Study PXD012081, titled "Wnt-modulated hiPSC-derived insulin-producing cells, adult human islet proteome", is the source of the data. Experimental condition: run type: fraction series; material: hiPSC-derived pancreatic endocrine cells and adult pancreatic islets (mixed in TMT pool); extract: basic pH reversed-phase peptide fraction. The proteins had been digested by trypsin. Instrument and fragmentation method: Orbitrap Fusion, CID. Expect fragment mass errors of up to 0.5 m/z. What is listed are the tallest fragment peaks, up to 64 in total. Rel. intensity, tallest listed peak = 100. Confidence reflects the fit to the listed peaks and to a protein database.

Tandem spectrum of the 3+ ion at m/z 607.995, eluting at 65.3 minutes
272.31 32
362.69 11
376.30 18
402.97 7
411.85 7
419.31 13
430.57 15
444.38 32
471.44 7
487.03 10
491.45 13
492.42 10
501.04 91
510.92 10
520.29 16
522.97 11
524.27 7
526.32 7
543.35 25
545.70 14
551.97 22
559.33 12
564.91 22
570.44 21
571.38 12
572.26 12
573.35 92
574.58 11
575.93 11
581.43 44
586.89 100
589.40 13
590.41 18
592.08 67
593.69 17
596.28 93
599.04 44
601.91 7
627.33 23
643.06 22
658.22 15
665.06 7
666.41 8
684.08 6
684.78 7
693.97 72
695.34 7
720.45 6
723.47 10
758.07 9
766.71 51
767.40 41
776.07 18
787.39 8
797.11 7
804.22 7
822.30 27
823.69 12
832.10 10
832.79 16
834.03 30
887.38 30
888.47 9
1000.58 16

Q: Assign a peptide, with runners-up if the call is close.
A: [TMT6plex]-VAAVGPYIQSSTM[Oxidation]PR (prob. 0.99)

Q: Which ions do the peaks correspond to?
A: 272.31: y2, 411.85: y7²⁺, 419.31: y3, 444.38: b7²⁺, 471.44: b3, 501.04: b8²⁺, 520.29: y4, 564.91: b9²⁺, 570.44: b4, 627.33: b5, 776.07: b13²⁺, 804.22: y7-H2O, 822.30: y7, 887.38: b7, 888.47: b7 iso1, 1000.58: b8

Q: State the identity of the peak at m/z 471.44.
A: m/z 471.44 is b3: the first 3 residues (VAA), charge 1+.

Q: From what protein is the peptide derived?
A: Apoptosis-stimulating of p53 protein 2 (TP53BP2, Q13625), residues 344 to 358.